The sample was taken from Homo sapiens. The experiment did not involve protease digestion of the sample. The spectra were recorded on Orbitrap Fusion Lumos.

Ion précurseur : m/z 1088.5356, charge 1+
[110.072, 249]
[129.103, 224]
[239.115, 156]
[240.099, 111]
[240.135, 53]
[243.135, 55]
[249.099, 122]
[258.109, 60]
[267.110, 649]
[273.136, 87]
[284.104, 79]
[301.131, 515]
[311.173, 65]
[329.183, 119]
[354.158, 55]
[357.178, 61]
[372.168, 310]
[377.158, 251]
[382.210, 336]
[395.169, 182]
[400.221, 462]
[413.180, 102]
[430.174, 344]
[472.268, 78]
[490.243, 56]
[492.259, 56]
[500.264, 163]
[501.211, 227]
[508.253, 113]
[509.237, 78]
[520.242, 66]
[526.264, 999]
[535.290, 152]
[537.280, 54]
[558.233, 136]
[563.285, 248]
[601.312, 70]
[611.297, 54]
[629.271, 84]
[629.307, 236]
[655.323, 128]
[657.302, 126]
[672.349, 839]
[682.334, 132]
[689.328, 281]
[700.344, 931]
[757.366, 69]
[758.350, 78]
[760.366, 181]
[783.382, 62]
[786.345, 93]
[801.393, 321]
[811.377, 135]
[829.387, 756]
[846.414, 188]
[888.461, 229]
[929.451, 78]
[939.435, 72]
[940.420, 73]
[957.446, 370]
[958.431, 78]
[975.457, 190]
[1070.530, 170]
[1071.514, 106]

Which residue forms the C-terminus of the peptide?
L/I, leucine or isoleucine.

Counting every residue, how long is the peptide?
Residue count: 9.

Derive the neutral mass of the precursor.
Subtract 1.00728 from the m/z and multiply the result by 1: 1087.528 Da.

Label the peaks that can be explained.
{"526.264": "y4", "689.328": "y5 +Y", "760.366": "y6 +A", "888.461": "y7 +K", "329.183": "b3 +AEK", "400.221": "b4 +A", "563.285": "b5 +Y", "700.344": "b6 +H", "829.387": "b7 +E", "957.446": "b8 +Q", "508.253": "y4-H2O", "509.237": "y4-NH3", "382.210": "b4-H2O", "682.334": "b6-H2O", "811.377": "b7-H2O", "939.435": "b8-H2O", "940.420": "b8-NH3", "535.290": "a5", "672.349": "a6", "801.393": "a7", "929.451": "a8", "1070.530": "precursor-H2O", "1071.514": "precursor-NH3", "239.115": "HE-CO internal", "240.099": "EQ-H2O internal", "249.099": "HE-H2O internal", "258.109": "EQ internal", "267.110": "HE internal", "273.136": "YH-CO internal", "301.131": "YH internal", "372.168": "AYH internal", "377.158": "HEQ-H2O internal", "395.169": "HEQ internal", "430.174": "YHE internal", "500.264": "KAYH internal", "501.211": "AYHE internal", "558.233": "YHEQ internal", "110.072": "H immonium"}

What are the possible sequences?
1. AEKAYHEQL - 99%